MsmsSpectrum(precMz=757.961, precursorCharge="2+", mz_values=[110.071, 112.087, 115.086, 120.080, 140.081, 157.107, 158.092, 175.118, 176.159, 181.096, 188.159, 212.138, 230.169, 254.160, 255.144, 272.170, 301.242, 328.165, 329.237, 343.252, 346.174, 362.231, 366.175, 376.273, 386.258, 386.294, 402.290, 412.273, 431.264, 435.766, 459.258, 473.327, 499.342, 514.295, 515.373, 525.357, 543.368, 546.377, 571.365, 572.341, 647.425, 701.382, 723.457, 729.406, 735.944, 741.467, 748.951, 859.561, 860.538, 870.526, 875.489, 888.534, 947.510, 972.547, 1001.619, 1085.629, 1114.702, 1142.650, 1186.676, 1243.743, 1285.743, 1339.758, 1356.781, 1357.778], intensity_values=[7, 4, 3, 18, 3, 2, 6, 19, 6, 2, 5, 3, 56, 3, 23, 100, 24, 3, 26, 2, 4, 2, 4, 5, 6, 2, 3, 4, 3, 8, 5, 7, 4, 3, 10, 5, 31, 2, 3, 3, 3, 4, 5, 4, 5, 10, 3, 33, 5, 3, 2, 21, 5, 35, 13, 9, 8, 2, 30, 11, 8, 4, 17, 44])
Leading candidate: [TMT6plex]-VTLPTFILEPR (confidence 0.99)
Modified residues: a TMT 6/10/11-plex tag on the N-terminus | Chemical formula: C69[13C]4H120N15[15N]O18 | Theoretical neutral mass: 1513.9071 Da | Intensity explained: 72% | Cleavages seen: 10 of 10 | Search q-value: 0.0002 | Protein: Oxysterol-binding protein (NEMVEDRAFT_v1g50345, A7SK18) | Residues: 260-270 | Protein's organism: Nematostella vectensis | Order not shown by the fragments: none
Marked peaks: 175.118 y1; 272.170 y2; 514.295 y4; 875.489 y7; 972.547 y8; 1085.629 y9; 1186.676 y10; 329.237 b1; 543.368 b3; 741.467 b5; 888.534 b6; 1001.619 b7; 1114.702 b8; 1243.743 b9; 157.107 y1-H2O; 158.092 y1-NH3; 254.160 y2-H2O; 255.144 y2-NH3; 412.273 b2-H2O; 525.357 b3-H2O; 723.457 b5-H2O; 870.526 b6-H2O; 301.242 a1; 402.290 a2; 515.373 a3; 860.538 a6; 748.951 p-H2O 2+; 328.165 internal-PTF-H2O; 346.174 internal-PTF; 459.258 internal-LPTF; 572.341 internal-PTFIL; 701.382 internal-PTFILE; 112.087 Imm-R-NH3; 120.080 Imm-F; 230.169 intact tag

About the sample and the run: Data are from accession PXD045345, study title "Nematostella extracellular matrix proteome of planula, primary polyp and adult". The material is from Nematostella vectensis. Conditions of this sample: material: decellularized mesoglea (extracellular matrix). The digesting enzyme was trypsin. These spectra were measured on Q Exactive.